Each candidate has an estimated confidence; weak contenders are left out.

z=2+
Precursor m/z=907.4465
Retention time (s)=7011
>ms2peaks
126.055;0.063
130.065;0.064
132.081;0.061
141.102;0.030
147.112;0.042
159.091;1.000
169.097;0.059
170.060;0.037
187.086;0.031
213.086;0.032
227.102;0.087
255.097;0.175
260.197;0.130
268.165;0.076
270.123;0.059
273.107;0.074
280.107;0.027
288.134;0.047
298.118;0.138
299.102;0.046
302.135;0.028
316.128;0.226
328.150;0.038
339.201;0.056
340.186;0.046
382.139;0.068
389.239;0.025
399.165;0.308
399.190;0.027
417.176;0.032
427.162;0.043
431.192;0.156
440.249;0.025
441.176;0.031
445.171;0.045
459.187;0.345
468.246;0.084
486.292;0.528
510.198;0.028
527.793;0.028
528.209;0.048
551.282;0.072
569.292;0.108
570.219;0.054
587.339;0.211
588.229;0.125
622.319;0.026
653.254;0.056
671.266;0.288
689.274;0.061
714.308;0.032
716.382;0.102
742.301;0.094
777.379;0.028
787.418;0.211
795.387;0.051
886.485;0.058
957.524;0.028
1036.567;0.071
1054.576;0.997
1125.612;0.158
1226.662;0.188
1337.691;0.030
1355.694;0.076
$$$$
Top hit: (ac)-TEWETAPAVAETPEIK (confidence 99%)
Mods: acetylation on the N-terminus | Formula: C81H124N18O29 | Calculated monoisotopic mass: 1812.8782 Da | Error: +0.2 ppm | Intensity explained: 89% | Backbone bonds with an ion: 14 of 15 | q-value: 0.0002 | Source protein: Small ribosomal subunit protein uS7 (PPT2, A0A671WYY7) | Protein's organism: Sparus aurata | Residues whose order the peaks leave open: T1-E2
Peak assignments: 147.112 -> y1, 260.197 -> y2, 389.239 -> y3, 486.292 -> y4, 587.339 -> y5, 716.382 -> y6, 787.418 -> y7, 886.485 -> y8, 957.524 -> y9, 1054.576 -> y10, 527.793 -> y10++, 1125.612 -> y11, 1226.662 -> y12, 1355.694 -> y13, 273.107 -> b2, 459.187 -> b3, 588.229 -> b4, 689.274 -> b5, 1036.567 -> y10-H2O, 1337.691 -> y13-H2O, 255.097 -> b2-H2O, 441.176 -> b3-H2O, 570.219 -> b4-H2O, 671.266 -> b5-H2O, 742.301 -> b6-H2O, 431.192 -> a3, 141.102 -> int. AP-CO, 169.097 -> int. AP, 227.102 -> int. PE, 268.165 -> int. PAV, 288.134 -> int. EW-CO, 298.118 -> int. EW-H2O, 302.135 -> int. ETA, 316.128 -> int. EW, 328.150 -> int. ETP, 339.201 -> int. APAV, 340.186 -> int. PEI, 399.165 -> int. WET-H2O, 399.190 -> int. ETAP, 417.176 -> int. WET, 427.162 -> int. EWE-H2O, 445.171 -> int. EWE, 468.246 -> int. PAVAE, 569.292 -> int. PAVAET, 159.091 -> immonium W

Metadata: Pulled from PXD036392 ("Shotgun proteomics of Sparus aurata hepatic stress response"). Sampled organism(s): Sparus aurata. The sample: material: liver; trial: hypoxia; time: 48 h. Protein digestion was performed with trypsin. These spectra were measured on Q Exactive.